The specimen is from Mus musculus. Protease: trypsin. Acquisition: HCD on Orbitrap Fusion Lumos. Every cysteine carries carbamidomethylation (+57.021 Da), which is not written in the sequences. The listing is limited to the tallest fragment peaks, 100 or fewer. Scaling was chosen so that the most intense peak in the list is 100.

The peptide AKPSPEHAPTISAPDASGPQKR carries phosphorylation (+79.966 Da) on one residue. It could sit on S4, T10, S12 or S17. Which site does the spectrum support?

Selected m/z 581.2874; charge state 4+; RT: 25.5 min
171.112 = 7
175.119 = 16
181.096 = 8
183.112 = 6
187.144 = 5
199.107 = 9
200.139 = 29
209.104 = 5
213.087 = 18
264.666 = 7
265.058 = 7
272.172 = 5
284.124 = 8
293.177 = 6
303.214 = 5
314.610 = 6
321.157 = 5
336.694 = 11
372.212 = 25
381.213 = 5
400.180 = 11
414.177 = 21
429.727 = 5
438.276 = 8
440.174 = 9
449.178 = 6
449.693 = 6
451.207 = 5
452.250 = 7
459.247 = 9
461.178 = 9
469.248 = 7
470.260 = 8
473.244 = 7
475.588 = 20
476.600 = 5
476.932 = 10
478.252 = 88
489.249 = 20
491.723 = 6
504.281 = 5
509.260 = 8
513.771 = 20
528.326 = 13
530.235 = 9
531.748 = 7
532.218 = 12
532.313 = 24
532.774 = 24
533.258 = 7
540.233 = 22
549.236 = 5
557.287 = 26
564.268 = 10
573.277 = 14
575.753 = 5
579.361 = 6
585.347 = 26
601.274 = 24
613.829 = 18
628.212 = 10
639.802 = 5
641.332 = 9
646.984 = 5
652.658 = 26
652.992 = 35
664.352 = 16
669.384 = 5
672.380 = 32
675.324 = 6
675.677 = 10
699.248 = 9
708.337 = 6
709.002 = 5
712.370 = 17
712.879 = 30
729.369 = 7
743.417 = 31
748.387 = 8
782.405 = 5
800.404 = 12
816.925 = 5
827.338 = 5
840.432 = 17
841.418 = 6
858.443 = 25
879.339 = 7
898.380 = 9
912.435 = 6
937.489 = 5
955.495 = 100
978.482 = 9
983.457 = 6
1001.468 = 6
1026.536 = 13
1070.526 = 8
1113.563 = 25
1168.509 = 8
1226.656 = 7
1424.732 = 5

Checked against b7²⁺ at 414.177, y14³⁺ at 475.588 and y14²⁺ at 712.879: S4 fits, no fit for T10. The evidence from y11²⁺ at 557.287, y14²⁺ at 712.879 and y11 at 1113.563 fits S4 and not S12. ion(s): y9²⁺ at 478.252, y6 at 672.380 and y9 at 955.495 | fits: S4 | does not fit: S17. AKPS[+79.9663]PEHAPTISAPDASGPQKR, with S4 as the site.

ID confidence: secure
Peak annotations: [(171.112, "int(PT-CO)"), (175.119, "y1"), (181.096, "int(PT-H2O)"), (183.112, "b2-NH3"), (199.107, "int(PT)"), (200.139, "b2"), (209.104, "int(HA)"), (213.087, "int(PD)"), (264.666, "y4²⁺"), (265.058, "int(PS[+79.9663])"), (284.124, "int(APD)"), (293.177, "y5²⁺"), (303.214, "y2"), (336.694, "y6²⁺"), (372.212, "y7²⁺"), (414.177, "b7²⁺"), (429.727, "y8²⁺"), (449.693, "b8²⁺"), (469.248, "y9-H2O²⁺"), (470.260, "int(PTISA)"), (475.588, "y14³⁺"), (478.252, "y9²⁺"), (513.771, "y10²⁺"), (528.326, "y4"), (540.233, "b10-NH3²⁺"), (557.287, "y11²⁺"), (585.347, "y5"), (613.829, "y12²⁺"), (628.212, "int(PS[+79.9663]PEH)"), (639.802, "b12-H2O²⁺"), (664.352, "y13²⁺"), (672.380, "y6"), (699.248, "int(PS[+79.9663]PEHA)"), (708.337, "y20³⁺"), (712.879, "y14²⁺"), (729.369, "b7-H3PO4"), (743.417, "y7"), (800.404, "b8-H3PO4"), (816.925, "y16²⁺"), (827.338, "b7"), (840.432, "y8-H2O"), (841.418, "y8-NH3"), (858.443, "y8"), (898.380, "b8"), (937.489, "y9-H2O"), (955.495, "y9"), (1026.536, "y10"), (1113.563, "y11"), (1226.656, "y12")]
Looks chimeric with: GQHQAHSLER [z=2] - b4 451.207, y4 504.281, y5 641.332, y6 712.370